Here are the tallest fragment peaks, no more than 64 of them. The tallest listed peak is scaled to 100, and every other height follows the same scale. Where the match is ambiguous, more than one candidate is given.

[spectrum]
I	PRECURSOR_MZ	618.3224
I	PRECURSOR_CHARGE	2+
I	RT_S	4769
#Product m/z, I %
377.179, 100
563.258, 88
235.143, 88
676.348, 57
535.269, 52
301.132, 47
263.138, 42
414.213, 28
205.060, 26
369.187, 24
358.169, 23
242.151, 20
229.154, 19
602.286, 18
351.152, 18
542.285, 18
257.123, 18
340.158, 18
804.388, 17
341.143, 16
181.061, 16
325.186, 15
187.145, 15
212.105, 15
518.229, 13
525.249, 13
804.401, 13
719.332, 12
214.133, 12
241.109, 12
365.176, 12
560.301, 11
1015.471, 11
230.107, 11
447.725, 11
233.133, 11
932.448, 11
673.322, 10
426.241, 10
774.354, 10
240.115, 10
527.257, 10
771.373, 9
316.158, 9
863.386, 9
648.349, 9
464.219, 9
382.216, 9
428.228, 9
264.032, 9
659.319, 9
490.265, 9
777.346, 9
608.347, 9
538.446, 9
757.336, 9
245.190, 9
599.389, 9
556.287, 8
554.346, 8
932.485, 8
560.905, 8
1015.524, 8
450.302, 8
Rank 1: YVNWIQQTIA, 99%
Modifications: none
Monoisotopic mass: 1234.6346 Da
Error: -3.5 ppm
Backbone bonds with an ion: 5 of 9
Precursor neutral mass: 1234.630 Da
Order not fixed by the main ion series: Y1-V2, Q7-A10
Interpreted peaks: 377.179 b3; 563.258 b4; 235.143 a2; 676.348 b5; 263.138 b2; 414.213 internal-NWI; 358.169 internal-QQT; 542.285 y5-18; 340.158 internal-QQT-18; 804.401 b6; 560.301 y5; 648.349 a5; 428.228 internal-WIQ; 659.319 b5-17; 556.287 internal-WIQQ

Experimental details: Species of origin: Mus musculus. Decellularized scaffolds extracted with 4% CHAPS buffer, urea, on-filter (FASP) trypsin digestion, ZipTip C18 desalting; nanoHPLC 90 min 2–44% acetonitrile gradient on Impact II ESI-QTOF, label-free quantification. Enzymatic digestion was performed using trypsin. The measurements were made on impact II.